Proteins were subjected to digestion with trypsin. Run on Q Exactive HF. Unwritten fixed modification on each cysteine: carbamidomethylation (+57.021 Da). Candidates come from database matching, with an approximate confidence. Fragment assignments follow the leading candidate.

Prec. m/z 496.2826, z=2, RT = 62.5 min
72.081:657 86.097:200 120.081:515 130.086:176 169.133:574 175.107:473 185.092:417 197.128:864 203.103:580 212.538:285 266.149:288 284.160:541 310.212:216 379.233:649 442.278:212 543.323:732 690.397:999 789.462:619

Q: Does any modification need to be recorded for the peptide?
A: No reportable modification.

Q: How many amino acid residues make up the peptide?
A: Number of residues: 9.

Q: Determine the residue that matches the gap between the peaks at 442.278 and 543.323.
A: Here the gap is 101.045, a match for threonine (T) with its residue mass of 101.048.

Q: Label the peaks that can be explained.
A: y4 = 442.278; y5 +T = 543.323; y6 +F = 690.397; y7 +V = 789.462; b2 +TT = 203.103; b2-H2O = 185.092; b3-H2O = 284.160; a2 = 175.107; immonium V = 72.081; immonium L/I = 86.097; immonium F = 120.081

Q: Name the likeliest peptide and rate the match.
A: TTVFTGLPR - 99%